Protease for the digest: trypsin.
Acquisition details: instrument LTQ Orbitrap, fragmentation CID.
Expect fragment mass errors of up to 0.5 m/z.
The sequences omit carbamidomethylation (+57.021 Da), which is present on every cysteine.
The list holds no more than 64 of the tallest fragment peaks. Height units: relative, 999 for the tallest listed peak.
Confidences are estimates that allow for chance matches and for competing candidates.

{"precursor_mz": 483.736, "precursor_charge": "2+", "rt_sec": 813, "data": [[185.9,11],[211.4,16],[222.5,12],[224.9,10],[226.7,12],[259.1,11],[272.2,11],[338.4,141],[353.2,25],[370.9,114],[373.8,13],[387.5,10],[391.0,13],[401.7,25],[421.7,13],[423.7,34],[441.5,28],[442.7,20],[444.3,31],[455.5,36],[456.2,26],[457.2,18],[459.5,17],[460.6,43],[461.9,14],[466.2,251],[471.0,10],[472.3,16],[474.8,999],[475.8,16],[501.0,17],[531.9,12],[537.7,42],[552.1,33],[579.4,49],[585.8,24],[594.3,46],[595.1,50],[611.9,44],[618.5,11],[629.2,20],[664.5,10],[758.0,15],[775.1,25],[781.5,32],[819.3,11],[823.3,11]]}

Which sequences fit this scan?
QGSDLQYR
Confidence: probable, 95%

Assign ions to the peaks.
338.4: y2; 466.2: y3; 474.8: parent-18^2+; 579.4: y4; 781.5: y6

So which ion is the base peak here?
The peak at m/z 474.8 is the ion parent-18^2+, which here means the whole peptide after loss of water.

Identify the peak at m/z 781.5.
m/z 781.5 corresponds to y6, i.e. the last 6 residues (SDLQYR), charge 1+.